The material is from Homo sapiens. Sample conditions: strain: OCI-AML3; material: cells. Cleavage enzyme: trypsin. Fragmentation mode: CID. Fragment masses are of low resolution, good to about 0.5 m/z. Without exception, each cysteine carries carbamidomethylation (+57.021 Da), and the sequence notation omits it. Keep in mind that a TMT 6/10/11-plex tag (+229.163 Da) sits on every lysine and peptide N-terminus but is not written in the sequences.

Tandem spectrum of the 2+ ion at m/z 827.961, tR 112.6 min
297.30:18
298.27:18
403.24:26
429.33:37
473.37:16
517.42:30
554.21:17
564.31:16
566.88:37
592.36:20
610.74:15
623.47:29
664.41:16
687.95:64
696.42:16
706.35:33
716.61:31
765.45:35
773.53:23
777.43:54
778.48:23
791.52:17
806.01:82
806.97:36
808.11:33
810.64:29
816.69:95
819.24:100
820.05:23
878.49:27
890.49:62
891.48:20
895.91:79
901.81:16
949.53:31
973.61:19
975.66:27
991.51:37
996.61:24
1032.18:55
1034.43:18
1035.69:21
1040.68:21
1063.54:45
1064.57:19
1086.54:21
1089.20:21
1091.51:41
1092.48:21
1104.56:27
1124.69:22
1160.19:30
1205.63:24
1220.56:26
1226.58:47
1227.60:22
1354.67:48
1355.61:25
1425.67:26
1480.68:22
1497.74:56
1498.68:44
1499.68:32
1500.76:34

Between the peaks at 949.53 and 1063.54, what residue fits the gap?
With a residue mass of 114.04, asparagine (N) matches the gap of 114.01.

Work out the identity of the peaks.
b2+ 429.33, a3+ 564.31, b3+ 592.36, y5+ 664.41, b4+ 706.35, y6+ 765.45, b5+ 777.43, b5+ isotope 778.48, parent-H2O++ 819.24, y7+ 878.49, b6+ 890.49, b6+ isotope 891.48, y8+ 949.53, b7-H2O+ 973.61, b7+ 991.51, y9+ 1063.54, y9+ isotope 1064.57, b8-H2O+ 1086.54, b8+ 1104.56, b9+ 1205.63, y10+ 1226.58, y10+ isotope 1227.60, y11+ 1354.67, y11+ isotope 1355.61, b11+ 1480.68

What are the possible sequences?
1. AQYNALTLTFQR - almost certain

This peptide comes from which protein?
Syntaxin-11 (STX11, O75558), residues 130 to 141.

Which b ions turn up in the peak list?
b2, b3, b4, b5, b6, b7, b8, b9 and b11.